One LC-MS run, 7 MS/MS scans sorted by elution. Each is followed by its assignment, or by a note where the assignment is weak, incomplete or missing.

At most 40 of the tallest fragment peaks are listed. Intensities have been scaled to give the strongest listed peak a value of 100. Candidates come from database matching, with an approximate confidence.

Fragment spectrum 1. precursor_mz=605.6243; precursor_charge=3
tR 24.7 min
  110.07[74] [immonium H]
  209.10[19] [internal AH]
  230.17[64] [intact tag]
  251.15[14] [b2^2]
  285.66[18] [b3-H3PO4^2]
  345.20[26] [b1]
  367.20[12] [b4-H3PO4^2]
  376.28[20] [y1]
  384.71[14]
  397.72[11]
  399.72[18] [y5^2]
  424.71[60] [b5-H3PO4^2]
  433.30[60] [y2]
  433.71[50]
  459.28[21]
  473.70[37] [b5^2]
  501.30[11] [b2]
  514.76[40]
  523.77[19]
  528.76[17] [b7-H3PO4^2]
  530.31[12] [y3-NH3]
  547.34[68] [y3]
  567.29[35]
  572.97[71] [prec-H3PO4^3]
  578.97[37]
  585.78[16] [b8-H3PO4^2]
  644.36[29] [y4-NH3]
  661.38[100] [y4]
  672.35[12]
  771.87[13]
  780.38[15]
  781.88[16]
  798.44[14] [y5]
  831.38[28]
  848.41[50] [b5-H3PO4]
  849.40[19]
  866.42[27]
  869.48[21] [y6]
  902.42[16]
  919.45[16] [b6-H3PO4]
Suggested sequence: [TMT6plex]-DRS[Phospho]YDAHNNGK[TMT6plex], 0.99
Chemical formula: C67[13C]8H118N21[15N]2O27P
Calculated monoisotopic mass: 1813.8514 Da
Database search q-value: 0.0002
Species: Plasmodium falciparum

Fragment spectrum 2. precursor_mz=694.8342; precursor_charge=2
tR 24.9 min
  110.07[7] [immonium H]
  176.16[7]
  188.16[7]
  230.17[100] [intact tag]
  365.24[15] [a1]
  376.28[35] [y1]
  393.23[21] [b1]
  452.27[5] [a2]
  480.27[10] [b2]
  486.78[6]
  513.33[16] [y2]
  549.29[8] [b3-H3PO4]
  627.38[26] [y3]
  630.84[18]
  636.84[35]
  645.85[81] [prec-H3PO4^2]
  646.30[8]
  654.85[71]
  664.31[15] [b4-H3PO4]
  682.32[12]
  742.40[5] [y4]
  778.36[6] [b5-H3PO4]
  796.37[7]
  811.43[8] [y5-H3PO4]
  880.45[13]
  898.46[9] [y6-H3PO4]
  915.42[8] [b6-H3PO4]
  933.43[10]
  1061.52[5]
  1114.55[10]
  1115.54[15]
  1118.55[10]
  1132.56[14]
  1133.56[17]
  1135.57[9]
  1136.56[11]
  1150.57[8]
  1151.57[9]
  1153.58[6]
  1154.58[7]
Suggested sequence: [TMT6plex]-YSS[Phospho]DNHK[TMT6plex], 0.99
Chemical formula: C51[13C]8H92N13[15N]2O21P
Calculated monoisotopic mass: 1387.6539 Da
Species: Plasmodium falciparum

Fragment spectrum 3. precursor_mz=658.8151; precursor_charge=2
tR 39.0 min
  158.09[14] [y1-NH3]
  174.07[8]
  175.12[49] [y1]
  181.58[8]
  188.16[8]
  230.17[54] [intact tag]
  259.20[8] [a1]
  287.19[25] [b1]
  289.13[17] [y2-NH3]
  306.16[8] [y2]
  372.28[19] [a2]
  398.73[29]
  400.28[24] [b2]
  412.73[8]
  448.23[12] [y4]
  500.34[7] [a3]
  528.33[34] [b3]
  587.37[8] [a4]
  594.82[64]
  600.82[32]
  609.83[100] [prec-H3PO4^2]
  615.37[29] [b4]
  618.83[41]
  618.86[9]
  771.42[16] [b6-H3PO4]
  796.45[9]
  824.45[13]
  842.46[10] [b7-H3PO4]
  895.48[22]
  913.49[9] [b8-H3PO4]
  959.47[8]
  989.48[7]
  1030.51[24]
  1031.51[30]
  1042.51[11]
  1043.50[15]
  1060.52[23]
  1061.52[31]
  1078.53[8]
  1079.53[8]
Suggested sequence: [TMT6plex]-GLQSSS[Phospho]AAMR, 0.75; [TMT6plex]-GLQSS[Phospho]SAAMR, 0.25
The doubt is over which residue is modified.
Species: Plasmodium falciparum

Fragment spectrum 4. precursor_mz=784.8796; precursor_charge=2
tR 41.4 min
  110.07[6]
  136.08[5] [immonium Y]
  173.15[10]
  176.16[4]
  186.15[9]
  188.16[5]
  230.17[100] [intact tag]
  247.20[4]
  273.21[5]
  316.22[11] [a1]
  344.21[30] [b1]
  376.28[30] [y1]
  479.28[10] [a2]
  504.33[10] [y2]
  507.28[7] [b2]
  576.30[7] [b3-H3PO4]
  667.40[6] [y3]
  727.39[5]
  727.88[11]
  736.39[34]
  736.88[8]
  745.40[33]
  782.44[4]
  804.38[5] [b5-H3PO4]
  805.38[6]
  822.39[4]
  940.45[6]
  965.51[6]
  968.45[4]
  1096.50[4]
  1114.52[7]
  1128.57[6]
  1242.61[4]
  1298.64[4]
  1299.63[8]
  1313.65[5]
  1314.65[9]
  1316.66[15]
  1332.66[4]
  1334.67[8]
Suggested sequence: [TMT6plex]-NYS[Phospho]NNYQK[TMT6plex], 0.99
Chemical formula: C60[13C]8H104N15[15N]2O23P
Calculated monoisotopic mass: 1567.7438 Da
Species: Plasmodium falciparum

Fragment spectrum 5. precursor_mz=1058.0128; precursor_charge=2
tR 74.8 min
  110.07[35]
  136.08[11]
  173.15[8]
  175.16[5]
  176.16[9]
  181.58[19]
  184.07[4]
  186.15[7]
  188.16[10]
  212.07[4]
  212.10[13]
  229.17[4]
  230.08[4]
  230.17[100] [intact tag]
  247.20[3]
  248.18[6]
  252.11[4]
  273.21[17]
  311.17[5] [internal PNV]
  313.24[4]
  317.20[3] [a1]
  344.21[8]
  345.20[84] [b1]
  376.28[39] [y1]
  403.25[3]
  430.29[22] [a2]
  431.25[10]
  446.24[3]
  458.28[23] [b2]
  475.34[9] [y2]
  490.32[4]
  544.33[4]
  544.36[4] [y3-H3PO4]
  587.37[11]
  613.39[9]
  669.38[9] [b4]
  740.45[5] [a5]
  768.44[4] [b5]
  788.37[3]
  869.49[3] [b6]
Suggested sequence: [TMT6plex]-DIPNVTNDNTC[Carbamidomethyl]S[Phospho]VK[TMT6plex], 0.80; [TMT6plex]-DIPNVTNDNT[Phospho]C[Carbamidomethyl]SVK[TMT6plex], 0.15
The doubt is over which residue is modified.
Species: Plasmodium falciparum

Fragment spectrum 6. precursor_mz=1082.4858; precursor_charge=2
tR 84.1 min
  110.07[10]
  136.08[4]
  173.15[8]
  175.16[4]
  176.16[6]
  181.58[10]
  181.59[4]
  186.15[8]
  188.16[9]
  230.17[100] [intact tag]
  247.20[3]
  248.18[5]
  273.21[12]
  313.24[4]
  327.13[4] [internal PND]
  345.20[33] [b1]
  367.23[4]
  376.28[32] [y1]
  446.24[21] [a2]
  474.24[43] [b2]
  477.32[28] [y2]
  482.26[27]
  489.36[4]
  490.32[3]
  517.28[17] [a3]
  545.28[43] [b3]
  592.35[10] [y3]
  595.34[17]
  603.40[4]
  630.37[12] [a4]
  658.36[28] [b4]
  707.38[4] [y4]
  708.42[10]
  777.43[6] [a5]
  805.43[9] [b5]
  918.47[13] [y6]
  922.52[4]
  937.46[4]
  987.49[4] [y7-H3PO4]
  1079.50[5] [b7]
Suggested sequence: [TMT6plex]-DEALFC[Carbamidomethyl]NS[Phospho]PNDDTK[TMT6plex], 0.99
Chemical formula: C82[13C]8H141N20[15N]2O35PS
Calculated monoisotopic mass: 2162.9597 Da
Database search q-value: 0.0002
Species: Plasmodium falciparum

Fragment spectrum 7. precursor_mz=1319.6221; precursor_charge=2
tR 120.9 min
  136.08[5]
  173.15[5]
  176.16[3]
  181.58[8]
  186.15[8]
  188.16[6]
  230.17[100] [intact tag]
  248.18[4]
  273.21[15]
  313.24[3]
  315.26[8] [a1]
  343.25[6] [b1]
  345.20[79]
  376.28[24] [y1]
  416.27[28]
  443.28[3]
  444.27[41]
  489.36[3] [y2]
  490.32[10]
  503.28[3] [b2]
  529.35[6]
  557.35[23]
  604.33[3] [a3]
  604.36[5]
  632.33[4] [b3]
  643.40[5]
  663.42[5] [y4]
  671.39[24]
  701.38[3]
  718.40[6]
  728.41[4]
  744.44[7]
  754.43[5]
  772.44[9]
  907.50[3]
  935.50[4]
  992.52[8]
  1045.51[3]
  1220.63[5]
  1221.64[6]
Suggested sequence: [TMT6plex]-IC[Carbamidomethyl]ETNLDS[Phospho]FDNIEDSSIK[TMT6plex], 0.55; [TMT6plex]-IC[Carbamidomethyl]ET[Phospho]NLDSFDNIEDSSIK[TMT6plex], 0.35
The doubt is over which residue is modified.
Species: Plasmodium falciparum

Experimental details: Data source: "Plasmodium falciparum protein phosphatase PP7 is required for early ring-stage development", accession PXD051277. Organism(s): Plasmodium falciparum 3D7. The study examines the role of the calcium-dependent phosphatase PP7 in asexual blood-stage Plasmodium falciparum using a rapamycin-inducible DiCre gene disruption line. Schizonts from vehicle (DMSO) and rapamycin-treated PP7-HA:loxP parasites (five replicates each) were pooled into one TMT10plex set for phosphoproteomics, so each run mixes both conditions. Recorded for this sample: strain: 3D7 DiCre PP7-HA:loxP; material: schizonts (saponin-lysed parasite pellet); medium: RPMI 1640 with Albumax II in human erythrocytes; extract: SMOAC phosphopeptide enrichment, basic reversed-phase fractionation; tmt channels: vehicle (DMSO) vs rapamycin-induced PP7 disruption, 5 each; fraction: fraction 4. Proteolytic enzyme: trypsin. MS instrument: Orbitrap Eclipse | fragmentation: HCD.